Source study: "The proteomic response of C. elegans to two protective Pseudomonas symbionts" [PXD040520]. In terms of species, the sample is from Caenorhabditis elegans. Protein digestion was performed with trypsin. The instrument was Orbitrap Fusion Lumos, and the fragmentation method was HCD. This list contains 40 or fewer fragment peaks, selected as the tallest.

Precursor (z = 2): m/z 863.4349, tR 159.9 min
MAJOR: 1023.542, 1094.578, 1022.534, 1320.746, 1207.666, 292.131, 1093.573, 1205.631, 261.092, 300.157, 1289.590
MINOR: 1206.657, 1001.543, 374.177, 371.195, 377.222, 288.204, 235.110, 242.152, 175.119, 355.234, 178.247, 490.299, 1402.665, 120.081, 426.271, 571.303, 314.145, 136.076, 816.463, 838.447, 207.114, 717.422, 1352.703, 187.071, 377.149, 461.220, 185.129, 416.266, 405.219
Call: [+42.0106]-AM[+15.9949]LFGFGQSAEIQIR (prob. 0.99)
Mods: acetylation on the N-terminus and oxidation on M2
Theoretical neutral mass: 1724.8556 Da
Error: -0.2 ppm
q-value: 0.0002
Protein: Vacuolar protein sorting-associated protein 26 (vps-26, O01258)
Taxon: Caenorhabditis elegans
Measured neutral mass: 1724.855 Da
Interpreted peaks: 120.081 is immonium F, 175.119 is y1, 261.092 is b2, 288.204 is y2, 355.234 is internal IQI, 371.195 is internal EIQ, 374.177 is b3, 416.266 is y3, 816.463 is y7, 1001.543 is y9, 1205.631 is y11, 1352.703 is y12